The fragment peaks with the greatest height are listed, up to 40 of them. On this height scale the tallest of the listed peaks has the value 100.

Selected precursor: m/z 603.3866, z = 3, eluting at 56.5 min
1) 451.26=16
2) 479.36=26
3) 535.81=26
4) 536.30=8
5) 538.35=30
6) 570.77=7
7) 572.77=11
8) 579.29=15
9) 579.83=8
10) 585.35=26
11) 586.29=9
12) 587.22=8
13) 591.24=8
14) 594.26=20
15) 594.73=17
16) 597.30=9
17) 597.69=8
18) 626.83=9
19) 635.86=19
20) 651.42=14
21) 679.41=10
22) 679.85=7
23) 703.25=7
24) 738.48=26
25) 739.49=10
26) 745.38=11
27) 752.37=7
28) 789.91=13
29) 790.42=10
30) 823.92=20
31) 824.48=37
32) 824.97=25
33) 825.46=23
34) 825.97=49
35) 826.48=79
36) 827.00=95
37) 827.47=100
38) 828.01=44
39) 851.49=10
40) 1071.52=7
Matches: {"[+304.2071]-K[+304.2071]GYLSLSK[+304.2071]": "98%"}
Mods: a TMTpro tag on the N-terminus, a TMTpro tag on K1 and a TMTpro tag on K8 | Formula: C65[13C]21H145N13[15N]6O21 | Calculated monoisotopic mass: 1807.1389 Da | Precursor error: -0.5 ppm | Bond coverage: 6 of 7 | Protein: Phosphatidylserine lipase ABHD16A (ABHD16A, O95870) | Observed mass: 1807.138 Da | Order taken from the database: G2-Y3
Assigned peaks:
451.26  y1
538.35  y2
651.42  y3
738.48  y4
851.49  y5
1071.52  y7
479.36  b3(2+)
535.81  b4(2+)
579.29  b5(2+)
635.86  b6(2+)
679.41  b7(2+)
597.69  prec-H2O(3+)
739.49  y4 iso1

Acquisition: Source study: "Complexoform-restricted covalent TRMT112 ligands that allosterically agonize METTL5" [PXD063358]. The sample was obtained from Homo sapiens. Conditions of this sample: strain: Ramos; material: cells; extract: streptavidin enrichment of probe-labelled proteins (protein-directed ABPP); method: TMT multiplex, MS3, Orbitrap; multiplexed conditions: DMSO or competitors FWG-1A, FWG-1B, FWG-2A, FWG-2B (50 µM, 3 h) followed by alkyne probes FWG-3A, FWG-3B, FWG-4A, FWG-4B (10 µM, 1 h); fraction: 01. Peptides were produced with trypsin as the protease. Note that fragmentation was by CID. The fragment scans are low resolution (about ±0.5 m/z).